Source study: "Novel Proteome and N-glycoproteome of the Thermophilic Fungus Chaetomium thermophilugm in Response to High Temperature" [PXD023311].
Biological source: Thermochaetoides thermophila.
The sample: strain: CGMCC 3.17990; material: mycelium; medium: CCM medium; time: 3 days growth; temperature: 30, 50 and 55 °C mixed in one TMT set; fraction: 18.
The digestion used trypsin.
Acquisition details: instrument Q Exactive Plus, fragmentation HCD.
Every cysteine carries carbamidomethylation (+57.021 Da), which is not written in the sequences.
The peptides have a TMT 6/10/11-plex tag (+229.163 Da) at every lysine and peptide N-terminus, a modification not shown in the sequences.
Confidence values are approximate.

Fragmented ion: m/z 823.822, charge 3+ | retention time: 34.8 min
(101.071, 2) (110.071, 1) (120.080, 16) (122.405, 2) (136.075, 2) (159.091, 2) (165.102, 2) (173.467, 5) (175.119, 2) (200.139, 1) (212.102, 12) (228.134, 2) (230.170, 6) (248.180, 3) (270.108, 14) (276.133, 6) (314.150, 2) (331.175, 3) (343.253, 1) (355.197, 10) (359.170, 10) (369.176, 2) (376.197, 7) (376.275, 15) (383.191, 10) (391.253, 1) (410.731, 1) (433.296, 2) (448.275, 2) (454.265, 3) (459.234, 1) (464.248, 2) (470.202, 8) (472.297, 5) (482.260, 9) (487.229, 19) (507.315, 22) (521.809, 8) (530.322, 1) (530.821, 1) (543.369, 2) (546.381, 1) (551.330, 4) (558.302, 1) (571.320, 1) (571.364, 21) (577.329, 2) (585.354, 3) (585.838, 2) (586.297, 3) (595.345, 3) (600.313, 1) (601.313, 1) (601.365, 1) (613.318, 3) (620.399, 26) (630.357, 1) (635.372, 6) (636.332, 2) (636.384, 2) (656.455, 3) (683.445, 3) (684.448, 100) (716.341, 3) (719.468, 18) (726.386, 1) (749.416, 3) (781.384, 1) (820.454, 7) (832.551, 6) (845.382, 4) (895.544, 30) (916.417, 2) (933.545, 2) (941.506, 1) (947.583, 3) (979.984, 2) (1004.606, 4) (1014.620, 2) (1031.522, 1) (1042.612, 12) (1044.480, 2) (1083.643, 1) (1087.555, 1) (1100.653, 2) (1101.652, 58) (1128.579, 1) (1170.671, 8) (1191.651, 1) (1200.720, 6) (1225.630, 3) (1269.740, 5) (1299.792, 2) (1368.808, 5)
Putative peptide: IEVIPNFQVVPGDIVIMK
Estimated probability: 0.99
Chemical formula: C110[13C]8H195N23[15N]2O29S | Intensity explained: 78% | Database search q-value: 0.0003 | Source protein: P-type Na(+) transporter (CTHT_0030720, G0S451) | Location: 130-147 | Neutral mass: 2468.444 Da | Order not fixed by the main ion series: P5-N6
Explained peaks:
ion	m/z
y1	376.275
y2	507.315
y3	620.399
y4	719.468
y5	832.551
y6	947.583
y7	1004.606
y8	1101.652
y8 2+	551.330
y9	1200.720
y10	1299.792
b1	343.253
b2	472.297
b3	571.364
b4	684.448
b6	895.544
b7	1042.612
b8	1170.671
b9	1269.740
b10	1368.808
y8-H2O	1083.643
a3	543.369
a4	656.455
a7	1014.620
QV-CO internal	200.139
PN internal	212.102
QV internal	228.134
PGD internal	270.108
FQ internal	276.133
PNF internal	359.170
VPGD internal	369.176
PGDI internal	383.191
PGDIV internal	482.260
PNFQ internal	487.229
PNFQV internal	586.297
PGDIVI internal	595.345
imm(Q)	101.071
imm(F)	120.080
tag ion	230.170